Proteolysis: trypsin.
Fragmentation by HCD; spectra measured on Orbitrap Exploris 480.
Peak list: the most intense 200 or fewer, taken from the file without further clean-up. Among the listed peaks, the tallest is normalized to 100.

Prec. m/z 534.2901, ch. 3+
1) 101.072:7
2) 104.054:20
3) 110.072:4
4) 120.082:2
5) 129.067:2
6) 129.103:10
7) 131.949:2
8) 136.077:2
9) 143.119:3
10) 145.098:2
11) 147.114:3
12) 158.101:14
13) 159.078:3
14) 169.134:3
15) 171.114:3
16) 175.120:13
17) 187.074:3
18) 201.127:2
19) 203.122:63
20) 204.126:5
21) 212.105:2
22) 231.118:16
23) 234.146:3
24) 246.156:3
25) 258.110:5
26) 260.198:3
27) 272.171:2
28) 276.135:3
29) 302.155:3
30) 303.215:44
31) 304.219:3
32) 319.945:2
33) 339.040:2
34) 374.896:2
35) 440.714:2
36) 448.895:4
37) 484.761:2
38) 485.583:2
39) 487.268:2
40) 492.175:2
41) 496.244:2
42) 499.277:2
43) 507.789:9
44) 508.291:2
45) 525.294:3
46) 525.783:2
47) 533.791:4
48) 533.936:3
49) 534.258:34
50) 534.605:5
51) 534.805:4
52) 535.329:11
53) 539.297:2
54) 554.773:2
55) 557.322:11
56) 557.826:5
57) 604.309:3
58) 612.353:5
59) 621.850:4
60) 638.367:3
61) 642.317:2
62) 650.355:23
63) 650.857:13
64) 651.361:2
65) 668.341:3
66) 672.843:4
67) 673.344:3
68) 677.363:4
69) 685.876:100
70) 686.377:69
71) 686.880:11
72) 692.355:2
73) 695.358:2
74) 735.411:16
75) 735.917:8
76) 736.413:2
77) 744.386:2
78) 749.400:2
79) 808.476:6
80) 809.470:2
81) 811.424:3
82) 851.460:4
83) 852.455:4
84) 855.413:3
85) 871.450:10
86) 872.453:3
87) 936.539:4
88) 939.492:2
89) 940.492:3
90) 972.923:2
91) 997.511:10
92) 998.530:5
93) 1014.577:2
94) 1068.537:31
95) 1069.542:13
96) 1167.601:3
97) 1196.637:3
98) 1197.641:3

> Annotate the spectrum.
internal-AG-CO = 101.072, imm(M) = 104.054, internal-AG = 129.067, internal-VA-CO = 143.119, internal-GE-CO = 159.078, internal-VA = 171.114, y1 = 175.120, internal-GE = 187.074, a2 = 203.122, a2 M+1 = 204.126, b2 = 231.118, internal-AGE = 258.110, b3 = 302.155, y2 = 303.215, y2 M+1 = 304.219, y8-NH3(2+) = 499.277, y8(2+) = 507.789, y8(2+) M+1 = 508.291, y9(2+) = 557.322, y9(2+) M+1 = 557.826, y10(2+) = 621.850, y11(2+) = 650.355, y11(2+) M+1 = 650.857, y11(2+) M+2 = 651.361, y12-NH3(2+) = 677.363, y12(2+) = 685.876, y12(2+) M+1 = 686.377, y12(2+) M+2 = 686.880, y13(2+) = 735.411, y13(2+) M+1 = 735.917, y13(2+) M+2 = 736.413, y8 = 1014.577

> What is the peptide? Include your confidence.
1. MVAGEVPETLRDKR	99%

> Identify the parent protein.
Clp protease ClpC (C3Y92_06035, A0A4P6HI48, Solidesulfovibrio carbinolicus), residues 327 to 340.

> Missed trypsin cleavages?
The sequence shows 2: after R11 and K13.

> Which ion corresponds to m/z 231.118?
m/z 231.118 corresponds to b2, i.e. the first 2 residues (MV), charge 1+.